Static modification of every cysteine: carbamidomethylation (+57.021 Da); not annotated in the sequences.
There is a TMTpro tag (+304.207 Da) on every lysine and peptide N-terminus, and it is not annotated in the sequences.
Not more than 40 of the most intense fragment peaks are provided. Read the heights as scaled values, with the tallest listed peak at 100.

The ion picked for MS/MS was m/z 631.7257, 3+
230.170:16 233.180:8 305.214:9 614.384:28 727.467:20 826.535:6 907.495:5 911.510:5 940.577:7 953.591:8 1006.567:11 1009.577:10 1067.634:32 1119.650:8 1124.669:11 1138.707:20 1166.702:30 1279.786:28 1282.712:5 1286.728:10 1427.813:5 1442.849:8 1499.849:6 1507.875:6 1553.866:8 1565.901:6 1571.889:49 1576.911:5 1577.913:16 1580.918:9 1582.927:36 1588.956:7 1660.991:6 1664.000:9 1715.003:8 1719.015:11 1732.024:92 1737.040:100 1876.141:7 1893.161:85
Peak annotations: 614.384 y2+ +YK | 727.467 y3+ +L | 826.535 y4+ +V | 940.577 y5+ +N | 953.591 b3+ +SKE | 1067.634 b4+ +N | 1166.702 b5+ +V | 1279.786 b6+ +L | 1442.849 b7+ +Y | 1138.707 a5+ | 1893.161 parent+ | 305.214 intact tag
Top hit: SKENVLYK (confidence 99%)
Modifications: only the fixed ones
Intensity explained: 37%
Bond coverage: 5 of 7
From protein: 26S proteasome regulatory subunit 4 (PSMC1, A0A9F2R650)
Residues: 422-429
Organism: Python bivittatus
Order taken from the database: S1-E3

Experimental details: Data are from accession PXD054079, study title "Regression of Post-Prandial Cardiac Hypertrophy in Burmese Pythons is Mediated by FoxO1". The biological source of the sample is Python bivittatus. Protease used: trypsin. Mass spectrometer: Q Exactive HF-X. Processing: isotope clusters collapsed and converted to charge 1; other peaks left as measured.